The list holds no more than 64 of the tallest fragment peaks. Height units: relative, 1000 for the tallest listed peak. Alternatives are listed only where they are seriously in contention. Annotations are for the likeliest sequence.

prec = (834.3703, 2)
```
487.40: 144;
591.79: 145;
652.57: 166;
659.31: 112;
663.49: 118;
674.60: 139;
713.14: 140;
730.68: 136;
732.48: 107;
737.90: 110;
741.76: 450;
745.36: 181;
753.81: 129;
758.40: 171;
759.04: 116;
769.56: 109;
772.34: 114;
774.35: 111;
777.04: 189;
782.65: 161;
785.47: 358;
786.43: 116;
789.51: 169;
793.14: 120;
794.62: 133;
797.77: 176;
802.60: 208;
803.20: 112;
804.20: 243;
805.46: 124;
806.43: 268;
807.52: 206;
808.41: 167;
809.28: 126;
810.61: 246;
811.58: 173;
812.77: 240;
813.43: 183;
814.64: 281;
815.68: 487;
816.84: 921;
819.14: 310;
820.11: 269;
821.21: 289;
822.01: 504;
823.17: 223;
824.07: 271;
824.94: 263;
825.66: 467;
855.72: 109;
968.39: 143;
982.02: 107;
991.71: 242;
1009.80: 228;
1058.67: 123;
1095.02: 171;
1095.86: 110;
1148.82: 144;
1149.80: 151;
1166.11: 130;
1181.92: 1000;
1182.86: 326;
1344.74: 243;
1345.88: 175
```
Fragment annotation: y6 (674.60), y9 +YTA (1009.80), y11 +GD (1181.92), y12 +Y (1344.74), y13++ +H (741.76), b4 (487.40), b6 +GD (659.31), parent-H2O++ (825.66), y11 isotope (1182.86), y12 isotope (1345.88)
Rank 1: [+42.0106]-GSHYGDYTAGAELER
How sure: 99%
Mods: acetylation on the N-terminus
Elemental formula: C71H102N20O27
Share of listed intensity explained: 23%
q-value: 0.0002
Stretches of unproven order: G1-S2, G5-D6, Y7-A9, G10-R15

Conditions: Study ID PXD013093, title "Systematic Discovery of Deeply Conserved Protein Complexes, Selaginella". The sample was sourced from Selaginella moellendorffii. Experimental condition: run type: fraction series; material: green tissue; extract: native protein extract, size exclusion chromatography; fraction: SEC fraction 12. The sample was digested using trypsin. Spectra were acquired on Orbitrap Fusion Lumos. Fragment masses are of low resolution, good to about 0.5 m/z.